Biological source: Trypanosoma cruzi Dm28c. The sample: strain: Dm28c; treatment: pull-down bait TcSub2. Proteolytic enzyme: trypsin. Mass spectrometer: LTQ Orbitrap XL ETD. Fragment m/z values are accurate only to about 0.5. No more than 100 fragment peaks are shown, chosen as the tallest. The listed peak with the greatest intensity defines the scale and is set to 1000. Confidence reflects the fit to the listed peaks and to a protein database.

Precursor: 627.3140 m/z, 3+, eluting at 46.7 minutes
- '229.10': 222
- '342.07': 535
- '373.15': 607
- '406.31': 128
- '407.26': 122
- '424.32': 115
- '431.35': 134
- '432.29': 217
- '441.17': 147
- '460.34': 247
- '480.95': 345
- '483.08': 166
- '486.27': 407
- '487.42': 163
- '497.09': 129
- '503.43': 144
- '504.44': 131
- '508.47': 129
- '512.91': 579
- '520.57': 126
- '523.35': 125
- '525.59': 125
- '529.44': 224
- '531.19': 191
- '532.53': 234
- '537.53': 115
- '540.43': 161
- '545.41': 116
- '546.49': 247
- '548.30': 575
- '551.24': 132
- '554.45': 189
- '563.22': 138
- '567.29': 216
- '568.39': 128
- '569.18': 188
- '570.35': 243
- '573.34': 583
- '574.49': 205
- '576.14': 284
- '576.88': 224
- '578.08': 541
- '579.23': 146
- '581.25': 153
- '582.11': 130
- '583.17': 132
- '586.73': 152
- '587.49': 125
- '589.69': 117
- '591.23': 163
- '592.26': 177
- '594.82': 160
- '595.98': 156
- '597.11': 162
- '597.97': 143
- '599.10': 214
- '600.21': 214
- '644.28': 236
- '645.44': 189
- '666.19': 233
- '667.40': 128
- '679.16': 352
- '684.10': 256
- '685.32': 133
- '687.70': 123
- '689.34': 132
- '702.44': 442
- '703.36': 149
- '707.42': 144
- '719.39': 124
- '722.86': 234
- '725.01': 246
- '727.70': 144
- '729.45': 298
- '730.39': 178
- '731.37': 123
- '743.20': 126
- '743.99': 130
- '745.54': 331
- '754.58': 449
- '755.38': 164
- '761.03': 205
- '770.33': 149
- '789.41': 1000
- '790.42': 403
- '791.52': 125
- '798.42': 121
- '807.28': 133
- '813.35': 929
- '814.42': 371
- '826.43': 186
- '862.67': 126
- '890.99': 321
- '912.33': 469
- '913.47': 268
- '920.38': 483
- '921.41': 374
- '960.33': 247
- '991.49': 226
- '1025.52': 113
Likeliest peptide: VGKFPTVC[+57.0215]AMSESLPEK 99%
Monoisotopic mass: 1878.9220 Da; Explained intensity: 32%; Bonds covered: 12 of 16; Order not fixed by the main ion series: P5-V7, P15-K17
Peaks accounted for: 373.15: y(3), 486.27: y(4), 573.34: y(5), 702.44: y(6), 789.41: y(7), 920.38: y(8), 991.49: y(9), 725.01: y(13)²⁺, 798.42: y(14)²⁺, 862.67: y(15)²⁺, 890.99: y(16)²⁺, 432.29: b(4), 729.45: b(7), 480.95: b(9)²⁺, 546.49: b(10)²⁺, 754.58: b(14)²⁺, 745.54: b(14)-H2O²⁺, 487.42: y(4) 13C, 574.49: y(5) 13C, 703.36: y(6) 13C, 730.39: b(7) 13C, 790.42: y(7) 13C